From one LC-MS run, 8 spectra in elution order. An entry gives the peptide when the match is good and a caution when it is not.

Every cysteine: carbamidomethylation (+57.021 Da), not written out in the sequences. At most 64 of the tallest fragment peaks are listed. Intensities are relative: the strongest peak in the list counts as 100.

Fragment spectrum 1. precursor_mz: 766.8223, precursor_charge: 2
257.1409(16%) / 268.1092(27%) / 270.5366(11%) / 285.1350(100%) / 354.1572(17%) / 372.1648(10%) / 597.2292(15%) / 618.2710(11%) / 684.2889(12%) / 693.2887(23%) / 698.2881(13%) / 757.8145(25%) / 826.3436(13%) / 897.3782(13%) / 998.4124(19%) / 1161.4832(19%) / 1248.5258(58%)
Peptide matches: unknown

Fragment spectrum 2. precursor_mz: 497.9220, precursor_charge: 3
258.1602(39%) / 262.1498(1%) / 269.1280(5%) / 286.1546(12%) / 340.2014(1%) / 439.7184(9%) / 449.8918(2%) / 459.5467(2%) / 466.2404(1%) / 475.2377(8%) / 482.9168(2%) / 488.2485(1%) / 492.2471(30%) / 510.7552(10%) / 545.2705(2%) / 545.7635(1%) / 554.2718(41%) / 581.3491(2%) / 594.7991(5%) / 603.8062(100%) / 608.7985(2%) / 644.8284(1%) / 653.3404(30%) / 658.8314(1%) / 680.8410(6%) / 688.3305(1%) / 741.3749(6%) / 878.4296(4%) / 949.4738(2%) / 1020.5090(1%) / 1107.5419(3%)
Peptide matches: unassigned

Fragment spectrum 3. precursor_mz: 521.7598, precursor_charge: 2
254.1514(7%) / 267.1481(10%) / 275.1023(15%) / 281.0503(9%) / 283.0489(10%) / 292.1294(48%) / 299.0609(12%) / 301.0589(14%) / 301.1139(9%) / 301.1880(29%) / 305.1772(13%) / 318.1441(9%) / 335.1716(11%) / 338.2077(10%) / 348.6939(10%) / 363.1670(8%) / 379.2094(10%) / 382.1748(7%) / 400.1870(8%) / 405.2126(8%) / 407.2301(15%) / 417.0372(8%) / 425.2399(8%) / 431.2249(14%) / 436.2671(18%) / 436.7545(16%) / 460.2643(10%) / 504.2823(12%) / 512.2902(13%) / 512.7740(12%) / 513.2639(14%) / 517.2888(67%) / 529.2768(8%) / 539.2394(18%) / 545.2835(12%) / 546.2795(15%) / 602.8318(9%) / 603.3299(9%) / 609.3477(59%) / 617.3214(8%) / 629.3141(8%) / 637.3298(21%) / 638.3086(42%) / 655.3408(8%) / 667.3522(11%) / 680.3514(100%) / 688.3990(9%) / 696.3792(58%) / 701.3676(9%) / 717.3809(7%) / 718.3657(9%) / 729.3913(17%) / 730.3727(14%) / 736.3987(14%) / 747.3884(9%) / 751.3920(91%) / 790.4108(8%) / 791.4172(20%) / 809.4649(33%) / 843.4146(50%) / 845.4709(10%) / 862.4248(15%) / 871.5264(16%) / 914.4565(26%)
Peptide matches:
- YQLVCGFR | 0.70
Ions assigned: b2-NH3 at 275.10; b2 at 292.13; y3 at 379.21; b3 at 405.21; b4 at 504.28; y4 at 539.24; y5 at 638.31; y6 at 751.39; y7-NH3 at 862.42

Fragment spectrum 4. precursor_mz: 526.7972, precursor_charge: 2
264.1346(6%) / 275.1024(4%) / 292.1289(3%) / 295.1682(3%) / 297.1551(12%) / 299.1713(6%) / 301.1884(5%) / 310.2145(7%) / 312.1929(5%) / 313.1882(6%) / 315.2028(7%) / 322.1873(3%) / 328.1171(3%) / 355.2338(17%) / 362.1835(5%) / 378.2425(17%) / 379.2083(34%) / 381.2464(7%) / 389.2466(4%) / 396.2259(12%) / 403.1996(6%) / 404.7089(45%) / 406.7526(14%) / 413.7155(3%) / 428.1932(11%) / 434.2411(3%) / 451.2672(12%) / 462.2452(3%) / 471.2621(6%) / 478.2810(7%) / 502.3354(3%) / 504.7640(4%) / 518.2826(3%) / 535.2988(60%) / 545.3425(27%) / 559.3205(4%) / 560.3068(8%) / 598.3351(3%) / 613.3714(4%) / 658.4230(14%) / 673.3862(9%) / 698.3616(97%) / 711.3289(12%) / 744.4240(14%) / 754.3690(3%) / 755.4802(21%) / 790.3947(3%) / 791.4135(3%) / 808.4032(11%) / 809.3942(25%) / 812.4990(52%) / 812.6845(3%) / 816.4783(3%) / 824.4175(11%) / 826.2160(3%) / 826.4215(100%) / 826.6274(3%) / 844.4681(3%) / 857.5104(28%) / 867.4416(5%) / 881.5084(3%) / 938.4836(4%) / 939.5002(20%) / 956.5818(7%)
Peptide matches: unknown

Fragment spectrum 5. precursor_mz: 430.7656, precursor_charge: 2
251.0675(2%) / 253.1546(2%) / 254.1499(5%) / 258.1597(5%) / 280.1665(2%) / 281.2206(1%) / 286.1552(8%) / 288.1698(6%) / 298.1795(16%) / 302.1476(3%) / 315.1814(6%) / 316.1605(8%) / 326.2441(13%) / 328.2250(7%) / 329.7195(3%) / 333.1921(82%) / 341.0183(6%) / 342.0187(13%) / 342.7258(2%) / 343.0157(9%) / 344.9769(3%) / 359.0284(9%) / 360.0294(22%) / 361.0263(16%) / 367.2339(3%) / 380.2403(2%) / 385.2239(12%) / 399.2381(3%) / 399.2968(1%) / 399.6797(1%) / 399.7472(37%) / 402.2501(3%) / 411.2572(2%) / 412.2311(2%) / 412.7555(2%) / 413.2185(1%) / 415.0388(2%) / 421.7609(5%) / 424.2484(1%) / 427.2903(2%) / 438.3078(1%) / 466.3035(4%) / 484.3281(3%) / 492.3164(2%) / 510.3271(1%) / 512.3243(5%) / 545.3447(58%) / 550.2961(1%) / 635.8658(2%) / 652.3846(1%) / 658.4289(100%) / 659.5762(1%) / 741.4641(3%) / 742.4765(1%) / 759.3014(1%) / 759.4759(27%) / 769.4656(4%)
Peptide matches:
- TTLLVWK | 0.50
Ions assigned: int VW-CO at 258.16; int VW at 286.16; b3-H2O at 298.18; y2-H2O at 315.18; int LLV at 326.24; int TLL at 328.23; y5++ at 329.72; y2 at 333.19; y6++ at 380.24; int LVW at 399.24; b4-H2O at 411.26; parent-H2O++ at 421.76; int TLLV at 427.29; b5-H2O at 510.33; int LLVW at 512.32; y4 at 545.34; y5 at 658.43; y6-H2O at 741.46; y6 at 759.48

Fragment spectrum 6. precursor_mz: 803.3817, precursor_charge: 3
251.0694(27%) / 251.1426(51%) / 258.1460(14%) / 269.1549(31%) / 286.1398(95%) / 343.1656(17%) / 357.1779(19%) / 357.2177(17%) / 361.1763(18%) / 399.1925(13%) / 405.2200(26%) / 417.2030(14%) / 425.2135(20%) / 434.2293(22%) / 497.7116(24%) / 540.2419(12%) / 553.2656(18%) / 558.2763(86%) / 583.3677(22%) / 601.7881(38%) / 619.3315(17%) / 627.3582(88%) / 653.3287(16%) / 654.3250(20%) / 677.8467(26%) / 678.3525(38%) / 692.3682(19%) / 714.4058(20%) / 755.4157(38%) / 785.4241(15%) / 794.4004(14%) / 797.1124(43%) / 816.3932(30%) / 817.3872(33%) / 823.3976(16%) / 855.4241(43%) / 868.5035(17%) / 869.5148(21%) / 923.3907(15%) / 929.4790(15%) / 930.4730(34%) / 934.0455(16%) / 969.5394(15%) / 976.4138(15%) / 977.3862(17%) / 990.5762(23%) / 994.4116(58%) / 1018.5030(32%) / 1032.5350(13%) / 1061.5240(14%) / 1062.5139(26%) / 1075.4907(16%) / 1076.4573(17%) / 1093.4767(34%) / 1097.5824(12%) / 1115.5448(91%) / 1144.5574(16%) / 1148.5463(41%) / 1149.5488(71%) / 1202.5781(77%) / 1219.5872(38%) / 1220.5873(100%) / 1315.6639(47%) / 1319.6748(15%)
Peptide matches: no confident match
Some peaks fit a peptide that may have been co-isolated: VDAVASMLYLDYSR, 2+, precursor 801.90. Ions: b3 at 286.14; y3 at 425.21; y4 at 540.24; y5 at 653.33; y6 at 816.39; y7 at 929.48

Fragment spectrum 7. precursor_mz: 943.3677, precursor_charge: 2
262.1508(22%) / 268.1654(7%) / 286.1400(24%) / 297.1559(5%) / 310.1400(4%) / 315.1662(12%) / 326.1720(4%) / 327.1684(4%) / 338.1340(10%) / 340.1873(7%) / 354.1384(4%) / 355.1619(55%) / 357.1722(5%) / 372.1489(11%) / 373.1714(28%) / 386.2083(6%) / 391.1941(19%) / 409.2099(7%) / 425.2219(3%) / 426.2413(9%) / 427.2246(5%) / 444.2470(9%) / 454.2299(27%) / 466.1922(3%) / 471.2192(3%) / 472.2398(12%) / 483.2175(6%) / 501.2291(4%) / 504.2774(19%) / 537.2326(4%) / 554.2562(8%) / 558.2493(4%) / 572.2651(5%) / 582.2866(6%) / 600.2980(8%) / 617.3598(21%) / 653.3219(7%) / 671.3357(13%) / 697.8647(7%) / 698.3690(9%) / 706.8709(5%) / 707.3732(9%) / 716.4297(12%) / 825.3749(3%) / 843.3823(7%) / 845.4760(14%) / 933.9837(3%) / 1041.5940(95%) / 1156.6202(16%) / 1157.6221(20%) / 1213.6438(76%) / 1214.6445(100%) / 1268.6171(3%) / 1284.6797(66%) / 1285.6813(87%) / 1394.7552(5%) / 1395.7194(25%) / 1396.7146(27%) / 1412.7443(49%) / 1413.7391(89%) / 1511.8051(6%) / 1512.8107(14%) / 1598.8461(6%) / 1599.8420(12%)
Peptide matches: no reliable match
Some peaks fit a peptide that may have been co-isolated: GEVSVQAGDPVEVLLESR, 2+, precursor 942.49. Ions: y2 at 262.15; b3 at 286.14; b4 at 373.17; y3 at 391.19; b5 at 472.24; y4 at 504.28; b6 at 600.30; y5 at 617.36; b7 at 671.34; y6 at 716.43; b9 at 843.38; y7 at 845.48; y9 at 1041.59; y10 at 1156.62; y11 at 1213.64; y12 at 1284.68; y13 at 1412.74; y14 at 1511.81; y15 at 1598.85

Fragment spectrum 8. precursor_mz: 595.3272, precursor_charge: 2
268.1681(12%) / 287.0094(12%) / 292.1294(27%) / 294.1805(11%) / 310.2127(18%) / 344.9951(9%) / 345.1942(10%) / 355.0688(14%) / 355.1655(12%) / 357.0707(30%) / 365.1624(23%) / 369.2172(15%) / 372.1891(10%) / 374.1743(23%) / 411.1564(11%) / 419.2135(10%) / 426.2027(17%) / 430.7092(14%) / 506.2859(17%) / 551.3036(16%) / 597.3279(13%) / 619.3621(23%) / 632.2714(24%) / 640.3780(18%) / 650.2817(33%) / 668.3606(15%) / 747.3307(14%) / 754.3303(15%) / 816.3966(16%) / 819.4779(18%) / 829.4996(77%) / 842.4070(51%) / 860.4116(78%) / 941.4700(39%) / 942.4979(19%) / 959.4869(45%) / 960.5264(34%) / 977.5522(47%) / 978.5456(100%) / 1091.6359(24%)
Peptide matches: unassigned

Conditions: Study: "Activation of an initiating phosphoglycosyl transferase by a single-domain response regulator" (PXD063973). Organism: Myxococcus xanthus DK 1622. Proteins were proteolysed with trypsin. Spectra were recorded on Orbitrap Exploris 480 using HCD fragmentation.